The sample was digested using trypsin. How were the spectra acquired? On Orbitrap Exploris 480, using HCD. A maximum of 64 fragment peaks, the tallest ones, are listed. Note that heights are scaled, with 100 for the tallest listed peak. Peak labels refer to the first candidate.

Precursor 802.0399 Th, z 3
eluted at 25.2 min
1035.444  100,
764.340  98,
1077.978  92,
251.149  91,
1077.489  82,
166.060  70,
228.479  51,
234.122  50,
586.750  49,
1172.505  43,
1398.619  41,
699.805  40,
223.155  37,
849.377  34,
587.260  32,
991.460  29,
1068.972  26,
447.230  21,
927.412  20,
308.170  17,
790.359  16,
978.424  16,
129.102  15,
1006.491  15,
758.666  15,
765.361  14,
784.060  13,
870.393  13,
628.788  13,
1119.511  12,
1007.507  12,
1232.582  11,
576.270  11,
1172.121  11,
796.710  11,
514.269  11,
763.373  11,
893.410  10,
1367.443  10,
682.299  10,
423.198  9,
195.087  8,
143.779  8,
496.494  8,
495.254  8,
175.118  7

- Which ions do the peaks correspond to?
  175.118,y1
447.230,y4
576.270,y5
849.377,y7
978.424,y8
1035.444,y9
1172.505,y10
586.750,y10++
1398.619,y12
699.805,y12++
870.393,y15++
927.412,y16++
991.460,y17++
1077.489,y19++
764.340,y20+++
251.149,b2
308.170,b3
423.198,b4
1006.491,b9
1232.582,b11
1068.972,y19-NH3++
1077.978,b19-H2O++
223.155,a2
195.087,internal HG

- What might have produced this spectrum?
  #1 IHGDKNVQNPEHGESWESQGR (prob. 99%)